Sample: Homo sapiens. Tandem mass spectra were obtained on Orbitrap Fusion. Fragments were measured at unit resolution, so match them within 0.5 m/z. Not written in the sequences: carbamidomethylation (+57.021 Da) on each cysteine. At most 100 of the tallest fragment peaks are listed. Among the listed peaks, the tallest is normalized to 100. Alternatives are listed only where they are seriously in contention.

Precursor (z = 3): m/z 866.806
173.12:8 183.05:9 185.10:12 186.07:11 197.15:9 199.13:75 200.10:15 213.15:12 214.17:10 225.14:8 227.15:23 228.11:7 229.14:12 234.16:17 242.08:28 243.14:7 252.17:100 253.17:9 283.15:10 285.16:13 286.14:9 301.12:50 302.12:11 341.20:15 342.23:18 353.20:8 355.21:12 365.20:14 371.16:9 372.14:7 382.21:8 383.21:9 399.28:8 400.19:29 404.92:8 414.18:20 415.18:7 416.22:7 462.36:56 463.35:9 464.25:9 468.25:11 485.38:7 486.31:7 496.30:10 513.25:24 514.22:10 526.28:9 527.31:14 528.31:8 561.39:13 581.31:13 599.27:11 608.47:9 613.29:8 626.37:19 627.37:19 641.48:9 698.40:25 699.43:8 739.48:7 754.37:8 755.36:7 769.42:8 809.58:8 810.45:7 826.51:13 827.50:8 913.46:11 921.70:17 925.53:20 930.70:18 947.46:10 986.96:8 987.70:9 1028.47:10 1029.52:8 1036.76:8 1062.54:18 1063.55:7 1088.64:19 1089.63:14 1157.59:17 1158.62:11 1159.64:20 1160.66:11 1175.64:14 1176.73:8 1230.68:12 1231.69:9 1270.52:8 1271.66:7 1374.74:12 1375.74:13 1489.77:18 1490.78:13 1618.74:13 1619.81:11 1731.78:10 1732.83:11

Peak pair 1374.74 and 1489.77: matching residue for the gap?
The gap comes to 115.03. The residue that fits is aspartate (D), residue mass 115.03.

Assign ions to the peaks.
199.13 (a2) | 227.15 (b2) | 234.16 (y2-18) | 252.17 (y2) | 342.23 (b3) | 365.20 (y3) | 382.21 (b4-17) | 399.28 (b4) | 462.36 (y4) | 463.35 (y4 13C) | 527.31 (b5) | 561.39 (y5) | 626.37 (b6) | 641.48 (b12^2) | 698.40 (y6) | 699.43 (y6 13C) | 739.48 (b7) | 826.51 (y7) | 827.50 (y7 13C) | 925.53 (y8) | 930.70 (y17^2) | 986.96 (y18^2) | 1036.76 (y19^2) | 1088.64 (y9) | 1089.63 (y9 13C) | 1159.64 (y10) | 1160.66 (y10 13C) | 1230.68 (y11) | 1231.69 (y11 13C) | 1374.74 (y13) | 1375.74 (y13 13C) | 1489.77 (y14) | 1490.78 (y14 13C) | 1618.74 (y15) | 1619.81 (y15 13C) | 1731.78 (y16) | 1732.83 (y16 13C)

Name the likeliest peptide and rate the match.
LIDGQVIQLEDGSAAYVQHVPIPK[+8.0142] (confidence 99%)

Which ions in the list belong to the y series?
y2, y3, y4, y5, y6, y7, y8, y9, y10, y11, y13, y14, y15, y16, y17, y18 and y19.

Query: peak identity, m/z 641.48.
What appears at m/z 641.48 is b12^2, namely the first 12 residues (LIDGQVIQLEDG), charge 2+.

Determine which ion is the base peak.
m/z 252.17 is due to y2, that is, the last 2 residues (PK), charge 1+.